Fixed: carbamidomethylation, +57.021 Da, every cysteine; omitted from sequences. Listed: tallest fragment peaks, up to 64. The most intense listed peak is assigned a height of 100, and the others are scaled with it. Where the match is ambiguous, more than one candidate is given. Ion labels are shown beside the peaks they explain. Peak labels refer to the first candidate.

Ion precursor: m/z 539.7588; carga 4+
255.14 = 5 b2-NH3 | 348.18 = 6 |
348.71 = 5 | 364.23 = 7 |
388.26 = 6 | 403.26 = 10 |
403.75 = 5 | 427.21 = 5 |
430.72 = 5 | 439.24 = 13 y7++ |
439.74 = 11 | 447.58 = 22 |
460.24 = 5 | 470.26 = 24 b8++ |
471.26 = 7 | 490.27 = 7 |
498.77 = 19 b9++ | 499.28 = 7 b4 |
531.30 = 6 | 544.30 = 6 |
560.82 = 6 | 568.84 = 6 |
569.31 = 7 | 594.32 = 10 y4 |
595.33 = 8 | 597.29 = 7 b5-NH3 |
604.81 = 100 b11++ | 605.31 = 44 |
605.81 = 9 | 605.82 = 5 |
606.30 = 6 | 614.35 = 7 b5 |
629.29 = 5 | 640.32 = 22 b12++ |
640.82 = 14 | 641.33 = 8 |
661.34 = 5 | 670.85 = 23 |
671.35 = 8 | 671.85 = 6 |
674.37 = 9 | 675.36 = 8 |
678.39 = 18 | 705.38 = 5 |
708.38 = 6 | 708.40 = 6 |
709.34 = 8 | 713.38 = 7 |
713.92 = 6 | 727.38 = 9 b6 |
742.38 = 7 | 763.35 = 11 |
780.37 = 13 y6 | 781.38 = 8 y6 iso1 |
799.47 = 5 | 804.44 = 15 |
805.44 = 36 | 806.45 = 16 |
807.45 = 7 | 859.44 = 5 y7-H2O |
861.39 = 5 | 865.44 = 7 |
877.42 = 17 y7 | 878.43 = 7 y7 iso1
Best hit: RDARDLPDGPDAPADRQQY
Confidence: confident, 99%
Alternatives: none
PTMs: none
Molecular formula: C89H138N30O33
Calculated monoisotopic mass: 2155.0043 Da
Precursor error: +0.9 ppm
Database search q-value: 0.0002
Order not shown by the fragments: R1-R4, P7-D8, P10-D11, A14-D15, R16-Y19

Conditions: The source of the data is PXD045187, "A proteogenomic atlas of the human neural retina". Material from Homo sapiens was analysed. Conditions of this sample: material: neural retina; clinical group: healthy (no visual impairment). enzyme=chymotrypsin. The instrument used was timsTOF Pro 2. The fragment scans are low resolution (about ±0.5 m/z).